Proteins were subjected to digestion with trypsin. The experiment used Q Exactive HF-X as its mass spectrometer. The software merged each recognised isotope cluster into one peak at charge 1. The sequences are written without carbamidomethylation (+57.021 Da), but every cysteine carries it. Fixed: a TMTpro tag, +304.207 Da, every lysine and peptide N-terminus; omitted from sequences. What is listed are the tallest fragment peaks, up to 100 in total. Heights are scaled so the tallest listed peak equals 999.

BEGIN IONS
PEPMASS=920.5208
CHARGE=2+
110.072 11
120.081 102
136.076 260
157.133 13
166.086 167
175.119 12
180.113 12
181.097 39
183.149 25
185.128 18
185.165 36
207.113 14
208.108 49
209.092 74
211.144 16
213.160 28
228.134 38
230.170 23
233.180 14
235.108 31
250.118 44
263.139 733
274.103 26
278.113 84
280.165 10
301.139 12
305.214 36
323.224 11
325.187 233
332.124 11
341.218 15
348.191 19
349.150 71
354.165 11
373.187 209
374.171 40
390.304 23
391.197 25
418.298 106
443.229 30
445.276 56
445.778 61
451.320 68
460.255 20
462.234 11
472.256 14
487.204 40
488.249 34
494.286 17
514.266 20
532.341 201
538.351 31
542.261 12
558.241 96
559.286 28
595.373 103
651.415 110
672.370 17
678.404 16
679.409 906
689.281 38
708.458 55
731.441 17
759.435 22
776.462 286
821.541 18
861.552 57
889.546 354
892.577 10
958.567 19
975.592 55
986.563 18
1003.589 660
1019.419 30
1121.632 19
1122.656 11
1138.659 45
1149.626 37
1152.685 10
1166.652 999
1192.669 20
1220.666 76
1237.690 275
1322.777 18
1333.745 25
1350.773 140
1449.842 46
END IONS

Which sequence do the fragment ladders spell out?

The precursor sits at m/z 920.5208 with charge 2+, so the neutral mass is 1839.027 Da.

y series, read from the C-terminus, starting from water plus a proton (19.018):
y1 166.086: +147.068 = F
y2 263.139: +97.053 = P
y3 391.197: +128.058 = Q
End of the y ladder to MH+: 1448.84 = residues not identified by this step

b series, read from the N-terminus, beginning at a proton (1.007):
b1 418.298: +417.291 = L/I with the terminal +304.21
b2 532.341: +114.043 = N
b3 679.409: +147.068 = F
b4 776.462: +97.053 = P
b5 889.546: +113.084 = L/I
b6 1003.589: +114.043 = N
b7 1166.652: +163.063 = Y
b8 1237.690: +71.038 = A
b9 1350.773: +113.083 = L/I
b10 1449.842: +99.069 = V
Spacing between the final b ion and MH+ minus water: 372.18 = residues not identified by this step

matched_peptide = LNFPINYALVQPF; calculated_mass = 1839.026 Da. Note that the steps do not separate L from I.

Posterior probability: 99%
What each peak is: 120.08 is imm. F | 136.08 is imm. Y | 157.13 is int AL-CO | 166.09 is y1 | 183.15 is int PI-CO | 185.13 is int AL | 185.17 is int LV-CO | 207.11 is int YA-CO | 211.14 is int PI | 213.16 is int LV | 228.13 is int IN | 235.11 is int YA | 250.12 is int NY-CO | 263.14 is y2 | 278.11 is int NY | 305.21 is whole tag | 325.19 is int PIN | 341.22 is int LVQ | 348.19 is int YAL | 349.15 is int NYA | 373.19 is y3-H2O | 374.17 is y3-NH3 | 390.30 is a1 | 391.20 is y3 | 418.30 is b1 | 462.23 is int INYA | 472.26 is y4-H2O | 488.25 is int PINY | 532.34 is b2 | 559.29 is int PINYA | 651.42 is a3 | 672.37 is int PINYAL | 679.41 is b3 | 759.44 is b4-NH3 | 776.46 is b4 | 861.55 is a5 | 889.55 is b5 | 975.59 is a6 | 986.56 is b6-NH3 | 1003.59 is b6 | 1138.66 is a7 | 1149.63 is b7-NH3 | 1166.65 is b7 | 1220.67 is b8-NH3 | 1237.69 is b8 | 1322.78 is a9 | 1333.75 is b9-NH3 | 1350.77 is b9 | 1449.84 is b10